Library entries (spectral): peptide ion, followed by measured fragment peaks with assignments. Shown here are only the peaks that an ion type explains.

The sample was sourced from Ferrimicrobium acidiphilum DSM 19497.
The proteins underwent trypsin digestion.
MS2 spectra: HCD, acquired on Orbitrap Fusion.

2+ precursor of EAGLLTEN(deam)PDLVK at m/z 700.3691
258.110 18 b3
353.180 19 b4-H2O
571.349 38 y5
815.428 26 y7
916.464 100 y8
1029.547 95 y9
1199.648 30 y11
Chance of being right: 0.98

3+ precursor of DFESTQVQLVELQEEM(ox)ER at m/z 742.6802
235.108 86 a2
242.150 12 internal QL
263.102 32 b2
392.148 19 b3
410.166 13 y6-H2O^2
451.202 15 y3
475.716 21 y7^2
562.224 14 b5-H2O
580.243 31 y4
708.280 15 b6
709.285 68 y5
773.345 13 y6-CH4SO
807.356 27 b7
819.331 21 y6-H2O
837.345 79 y6
935.412 26 b8
950.426 59 y7
1015.479 24 y8-CH4SO
1048.502 46 b9
1062.450 16 y8-NH3
1079.473 100 y8
1178.534 47 y9
1291.624 26 y10
1419.678 17 y11
Chance of being right: 0.99

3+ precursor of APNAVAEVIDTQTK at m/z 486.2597
129.102 3 y1-H2O
248.160 10 y2
283.140 11 b3
353.193 8 y6^2
354.177 8 b4
376.217 4 y3
382.210 7 internal PNAV
425.249 7 a5
436.221 5 b5-NH3
446.189 4 internal DTQT
453.246 21 b5
477.268 32 y4
524.283 13 b6
574.288 10 y5-H2O
582.287 7 internal PNAVAE
592.296 100 y5
625.332 7 a7
636.305 9 b7-NH3
653.329 57 b7
687.371 10 y6-H2O
705.380 58 y6
724.402 6 a8
734.385 7 b8-H2O
735.377 6 b8-NH3
752.396 27 b8
804.450 12 y7
Chance of being right: 0.99

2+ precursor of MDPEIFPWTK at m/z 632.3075
147.113 6 y1
199.108 17 internal PE-CO
219.080 10 a2
227.103 32 internal PE
247.075 13 b2
248.161 6 y2
284.139 5 internal PW
340.188 15 internal PEI
342.130 7 internal DPE
385.185 6 internal PWT
434.239 5 y3
487.254 7 internal PEIF
500.271 9 y8-H2O^2
509.276 100 y8^2
513.284 5 y4-H2O
531.294 54 y4
660.358 5 y5-H2O
678.363 44 y5
791.447 55 y6
920.492 32 y7
1017.546 50 y8
1132.571 8 y9
Chance of being right: 0.99

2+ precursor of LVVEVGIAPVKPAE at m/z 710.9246
185.165 14 a2
213.159 27 b2
229.118 14 internal VE
312.228 16 b3
316.151 21 y3
325.223 21 internal PVK
328.188 13 internal VVE
396.260 6 internal APVK
441.271 38 b4
444.242 10 y4
540.339 13 b5
597.363 13 b6
640.369 64 y6
781.485 14 b8
824.492 17 y8
881.512 100 y9
980.564 87 y10
1109.618 24 y11
1208.682 30 y12
Chance of being right: 0.99